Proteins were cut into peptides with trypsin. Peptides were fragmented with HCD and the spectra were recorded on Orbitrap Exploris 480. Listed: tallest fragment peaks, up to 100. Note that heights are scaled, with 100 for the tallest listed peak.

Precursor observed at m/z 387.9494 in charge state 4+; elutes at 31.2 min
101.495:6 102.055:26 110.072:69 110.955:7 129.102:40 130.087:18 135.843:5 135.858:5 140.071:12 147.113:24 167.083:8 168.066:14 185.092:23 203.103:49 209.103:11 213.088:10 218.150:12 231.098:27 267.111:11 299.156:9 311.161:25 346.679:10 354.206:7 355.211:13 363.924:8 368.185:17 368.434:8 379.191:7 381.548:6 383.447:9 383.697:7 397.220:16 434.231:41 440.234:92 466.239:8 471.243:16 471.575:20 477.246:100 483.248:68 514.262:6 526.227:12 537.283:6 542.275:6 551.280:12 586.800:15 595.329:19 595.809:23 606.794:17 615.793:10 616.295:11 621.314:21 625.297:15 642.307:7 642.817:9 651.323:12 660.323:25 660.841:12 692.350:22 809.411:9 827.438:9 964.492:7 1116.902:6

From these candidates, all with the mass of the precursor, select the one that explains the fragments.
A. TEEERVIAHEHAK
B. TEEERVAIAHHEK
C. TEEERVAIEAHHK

Select A (TEEERVIAHEHAK).

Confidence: secure, 99%
Fragment matches: immonium E at 102.06; immonium H at 110.07; y1-H2O at 129.10; y1-NH3 at 130.09; y1 at 147.11; a2 at 203.10; internal-AH at 209.10; b2-H2O at 213.09; y2 at 218.15; b2 at 231.10; internal-HE at 267.11; y5^2 at 311.16; y6^2 at 346.68; y9^3 at 354.21; y3 at 355.21; precursor-H2O^4 at 383.45; precursor-NH3^4 at 383.70; y10^3 at 397.22; y11^3 at 440.23; y4-H2O at 466.24; y12^3 at 483.25; internal-EERV at 514.26; y10^2 at 595.33; y5 at 621.31; y6 at 692.35